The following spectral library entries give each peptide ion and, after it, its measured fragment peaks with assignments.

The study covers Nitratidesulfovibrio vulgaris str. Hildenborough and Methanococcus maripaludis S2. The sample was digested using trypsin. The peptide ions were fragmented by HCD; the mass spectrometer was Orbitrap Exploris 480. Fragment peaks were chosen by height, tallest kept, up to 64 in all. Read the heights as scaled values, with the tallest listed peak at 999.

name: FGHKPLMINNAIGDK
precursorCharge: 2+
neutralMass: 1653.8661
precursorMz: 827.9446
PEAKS
mz:110.071 int:352 <imm(H)>
mz:129.102 int:355 <y1-H2O>
mz:136.076 int:86
mz:147.113 int:92 <y1>
mz:175.119 int:70
mz:183.149 int:49
mz:204.134 int:56
mz:212.103 int:48
mz:266.163 int:251
mz:268.130 int:81
mz:319.161 int:99 <y3>
mz:324.146 int:69 <b3-H2O>
mz:325.184 int:43
mz:339.166 int:83
mz:342.155 int:451 <b3>
mz:381.213 int:87
mz:382.215 int:90
mz:388.257 int:44
mz:422.204 int:62
mz:432.249 int:57 <y4>
mz:440.211 int:75
mz:452.242 int:44 <b4-H2O>
mz:470.252 int:342 <b4>
mz:549.284 int:47 <b5-H2O>
mz:550.262 int:56
mz:568.286 int:49 <b10-NH3++>
mz:569.297 int:49
mz:581.290 int:58
mz:582.841 int:55
mz:583.305 int:55
mz:594.281 int:46
mz:600.334 int:212
mz:601.339 int:593
mz:657.363 int:80 <y12++>
mz:713.401 int:70
mz:714.426 int:179
mz:725.892 int:53 <y13++>
mz:731.368 int:69 <y7>
mz:732.353 int:44
mz:737.376 int:57
mz:754.399 int:118 <y14++>
mz:763.415 int:46
mz:770.911 int:51
mz:783.476 int:147
mz:787.892 int:197
mz:788.383 int:102
mz:795.917 int:166
mz:799.505 int:431
mz:808.355 int:45
mz:808.872 int:59
mz:809.465 int:110
mz:810.423 int:150
mz:811.364 int:159
mz:817.884 int:50
mz:818.908 int:143
mz:844.447 int:59 <y8>
mz:975.487 int:65 <y9>
mz:1033.542 int:47
mz:1168.604 int:80 <y11-NH3>
mz:1185.632 int:999 <y11>
mz:1313.734 int:98 <y12>
mz:1314.716 int:44
mz:1315.677 int:44
mz:1332.682 int:44
Reliability: 0.99

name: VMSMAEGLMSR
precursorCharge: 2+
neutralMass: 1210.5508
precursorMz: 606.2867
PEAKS
mz:101.072 int:42
mz:102.055 int:90 <imm(E)>
mz:104.053 int:75 <imm(M)>
mz:109.054 int:38
mz:110.072 int:41
mz:120.081 int:96
mz:129.103 int:118
mz:136.076 int:78
mz:155.119 int:288
mz:175.120 int:166 <y1>
mz:191.086 int:54
mz:203.122 int:479 <a2>
mz:215.140 int:41
mz:219.081 int:72
mz:219.150 int:67
mz:231.118 int:186 <b2>
mz:262.154 int:33 <y2>
mz:271.125 int:43
mz:290.120 int:39 <SMA internal>
mz:299.691 int:37
mz:300.141 int:65 <b3-H2O>
mz:303.217 int:39
mz:318.150 int:124 <b3>
mz:363.720 int:58
mz:372.724 int:36
mz:393.191 int:50 <y3>
mz:416.302 int:70
mz:429.265 int:64
mz:487.337 int:165
mz:506.278 int:31 <y4>
mz:533.298 int:54
mz:563.300 int:247 <y5>
mz:568.815 int:52
mz:588.351 int:34
mz:597.815 int:52
mz:598.377 int:60
mz:615.396 int:264
mz:633.336 int:86
mz:641.334 int:49
mz:641.847 int:44
mz:690.852 int:627
mz:692.343 int:275 <y6>
mz:709.402 int:34
mz:720.372 int:50
mz:725.361 int:291
mz:726.442 int:70
mz:727.417 int:67
mz:734.367 int:712
mz:744.441 int:406
mz:763.381 int:470 <y7>
mz:769.903 int:403
mz:774.894 int:70
mz:783.901 int:485
mz:786.407 int:62
mz:786.897 int:38
mz:826.436 int:48
mz:840.448 int:145
mz:857.527 int:178
mz:894.423 int:202 <y8>
mz:904.967 int:96
mz:923.487 int:58
mz:963.443 int:38 <y9-H2O>
mz:981.454 int:999 <y9>
mz:1112.495 int:106 <y10>
Reliability: 0.99

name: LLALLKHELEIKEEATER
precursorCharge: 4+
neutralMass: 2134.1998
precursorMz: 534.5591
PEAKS
mz:110.072 int:24 <imm(H)>
mz:129.102 int:423
mz:157.134 int:135 <LA-CO internal>
mz:175.119 int:77 <y1>
mz:185.129 int:154 <LA internal>
mz:199.181 int:692 <a2>
mz:227.176 int:237 <b2>
mz:242.187 int:88 <LK internal>
mz:267.110 int:42 <HE internal>
mz:298.213 int:117 <b3>
mz:405.210 int:47 <y3>
mz:423.205 int:26 <y7-NH3++>
mz:431.717 int:154 <y7++>
mz:432.212 int:58
mz:467.774 int:76
mz:476.248 int:154 <y4>
mz:478.019 int:39 <y16++++>
mz:478.263 int:28
mz:488.261 int:174 <y8++>
mz:495.254 int:58 <y12+++>
mz:506.538 int:45
mz:510.318 int:34
mz:524.313 int:56
mz:537.950 int:106 <y13+++>
mz:543.775 int:30 <y9-H2O++>
mz:545.358 int:42
mz:575.645 int:174 <y14+++>
mz:588.366 int:61
mz:588.860 int:25
mz:605.291 int:207 <y5>
mz:609.323 int:85 <y10++>
mz:610.792 int:31
mz:613.341 int:215 <y15+++>
mz:622.328 int:31
mz:631.017 int:78
mz:637.020 int:999 <y16+++>
mz:646.307 int:31
mz:652.885 int:30
mz:653.387 int:36
mz:664.843 int:31 <y11-H2O++>
mz:669.046 int:29
mz:673.850 int:73 <y11++>
mz:674.716 int:343 <y17+++>
mz:692.415 int:54
mz:730.329 int:55
mz:733.868 int:30 <y12-NH3++>
mz:734.333 int:478 <y6>
mz:742.375 int:498 <y12++>
mz:750.417 int:56
mz:805.494 int:48
mz:806.420 int:188 <y13++>
mz:862.430 int:203 <y7>
mz:862.967 int:160 <y14++>
mz:863.462 int:209 <y14++ iso1>
mz:866.455 int:33
mz:919.506 int:59 <y15++>
mz:934.539 int:115
mz:975.509 int:62 <y8>
mz:976.540 int:31
mz:1047.619 int:104
mz:1104.566 int:43 <y9>
mz:1160.708 int:31 <b10>
mz:1217.644 int:47 <y10>
mz:1346.697 int:28
Reliability: 0.99

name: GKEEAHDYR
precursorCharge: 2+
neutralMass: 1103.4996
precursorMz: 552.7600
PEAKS
mz:110.072 int:99 <imm(H)>
mz:129.090 int:46
mz:129.103 int:999
mz:130.087 int:49
mz:141.103 int:47
mz:147.113 int:209
mz:157.109 int:37 <y1-H2O>
mz:169.097 int:45 <b2-NH3>
mz:175.120 int:313 <y1>
mz:186.089 int:45
mz:186.124 int:312 <b2>
mz:204.135 int:71
mz:209.105 int:61 <AH internal>
mz:220.109 int:48
mz:237.136 int:213
mz:243.110 int:213
mz:276.169 int:41
mz:277.172 int:46
mz:297.156 int:149 <b3-H2O>
mz:308.173 int:581
mz:310.176 int:123
mz:315.167 int:176 <b3>
mz:317.220 int:346
mz:336.168 int:52
mz:338.184 int:981 <y2>
mz:360.167 int:151
mz:361.152 int:123
mz:367.199 int:222
mz:378.177 int:122
mz:379.247 int:55
mz:395.248 int:41
mz:406.171 int:48
mz:407.242 int:343
mz:419.195 int:43
mz:444.213 int:53 <b4>
mz:451.194 int:132 <y7-H2O++>
mz:453.217 int:128 <y3>
mz:454.280 int:119
mz:460.200 int:154 <y7++>
mz:481.241 int:91
mz:488.245 int:135
mz:492.305 int:59
mz:508.310 int:57
mz:515.253 int:68 <b5>
mz:517.246 int:65
mz:518.291 int:81
mz:524.245 int:117 <y8++>
mz:526.729 int:73
mz:534.242 int:90
mz:535.310 int:337
mz:536.302 int:76
mz:543.279 int:44
mz:543.755 int:203 <precursor-H2O++>
mz:582.218 int:57
mz:590.271 int:238 <y4>
mz:652.311 int:46 <b6>
mz:661.308 int:369 <y5>
mz:767.336 int:365 <b7>
mz:772.343 int:41 <y6-H2O>
mz:790.354 int:468 <y6>
mz:838.410 int:58
mz:901.385 int:87 <y7-H2O>
mz:919.395 int:755 <y7>
mz:919.617 int:42
Reliability: 0.99

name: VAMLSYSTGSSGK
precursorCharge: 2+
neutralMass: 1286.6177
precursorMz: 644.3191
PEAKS
mz:104.053 int:347 <imm(M)>
mz:109.612 int:15
mz:110.072 int:16
mz:127.087 int:16
mz:129.103 int:36 <y1-H2O>
mz:136.076 int:14 <imm(Y)>
mz:143.118 int:184 <a2>
mz:147.113 int:15 <y1>
mz:155.119 int:14
mz:171.113 int:383 <b2>
mz:175.091 int:32 <AM-CO internal>
mz:200.140 int:84
mz:201.124 int:24 <LS internal>
mz:203.086 int:54 <AM internal>
mz:204.136 int:30 <y2>
mz:217.138 int:192 <ML-CO internal>
mz:228.137 int:27
mz:240.134 int:15
mz:245.133 int:96 <ML internal>
mz:257.132 int:191
mz:291.166 int:65 <y3>
mz:302.154 int:318 <b3>
mz:314.156 int:27 <MLS-H2O internal>
mz:316.172 int:22 <AML internal>
mz:332.166 int:53 <MLS internal>
mz:371.175 int:24
mz:371.230 int:15
mz:378.197 int:55 <y4>
mz:385.196 int:26
mz:387.246 int:53 <a4>
mz:389.191 int:14
mz:403.201 int:42 <AMLS internal>
mz:415.238 int:29 <b4>
mz:435.222 int:121 <y5>
mz:484.258 int:14 <b5-H2O>
mz:518.265 int:13
mz:536.268 int:145 <y6>
mz:550.260 int:25 <y11-H2O++>
mz:605.293 int:24 <y7-H2O>
mz:623.302 int:308 <y7>
mz:665.854 int:15
mz:666.349 int:17
mz:767.391 int:22
mz:768.361 int:27 <y8-H2O>
mz:786.367 int:329 <y8>
mz:813.423 int:14
mz:837.386 int:18
mz:851.946 int:21
mz:852.437 int:112
mz:855.383 int:55 <y9-H2O>
mz:856.400 int:31
mz:868.425 int:15
mz:873.398 int:999 <y9>
mz:874.184 int:18
mz:968.478 int:37 <y10-H2O>
mz:986.484 int:370 <y10>
mz:1061.530 int:18
mz:1079.541 int:19
mz:1080.539 int:20
mz:1081.525 int:14
mz:1099.525 int:19
mz:1117.524 int:239 <y11>
mz:1188.558 int:96 <y12>
mz:1193.631 int:18
Reliability: 0.99